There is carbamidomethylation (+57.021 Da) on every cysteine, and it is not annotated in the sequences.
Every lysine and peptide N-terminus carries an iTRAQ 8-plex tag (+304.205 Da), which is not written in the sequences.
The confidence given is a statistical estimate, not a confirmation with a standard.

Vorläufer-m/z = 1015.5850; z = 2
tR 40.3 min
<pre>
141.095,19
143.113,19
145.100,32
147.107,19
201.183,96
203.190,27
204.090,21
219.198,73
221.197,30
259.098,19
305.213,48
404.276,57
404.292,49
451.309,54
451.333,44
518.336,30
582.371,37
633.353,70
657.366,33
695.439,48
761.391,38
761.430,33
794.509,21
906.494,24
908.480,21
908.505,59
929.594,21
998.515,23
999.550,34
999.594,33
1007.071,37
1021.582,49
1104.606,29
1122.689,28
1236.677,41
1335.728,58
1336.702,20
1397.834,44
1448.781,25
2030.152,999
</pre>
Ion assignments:
- y1 +K, 451.309
- y3 +LM, 695.439
- y4 +V, 794.509
- y7 +LTN, 1122.689
- y9 +QF, 1397.834
- b1 +V, 404.276
- b3 +ND, 633.353
- b5 +QF, 908.480
- b6 +L, 1021.582
- b9 +TNV, 1335.728
- b10 +L, 1448.781
- b7-H2O, 1104.606
- precursor-NH3(2+), 1007.071
- precursor, 2030.152
- tag ion, 305.213
Assignment: VNDQFLTNVLMK
How sure: 99%
Mods: only the fixed ones
Elemental formula: C77[13C]14H152N22[15N]2O25S
Share of listed intensity explained: 65%
Cleavages seen: 8 of 11
Order not fixed by the main ion series: N2-D3, Q4-F5, T7-N8

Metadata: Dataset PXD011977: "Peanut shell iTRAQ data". The sample is from Arachis hypogaea. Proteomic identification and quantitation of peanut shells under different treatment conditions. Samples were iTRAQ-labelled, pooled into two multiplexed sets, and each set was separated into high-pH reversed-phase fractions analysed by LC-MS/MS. Conditions of this sample: run type: fraction series; material: shell; extract: high-pH reversed-phase peptide fraction; itraq channels: mixed treatment conditions. Proteolytic enzyme: trypsin. Acquisition was done on TripleTOF 5600.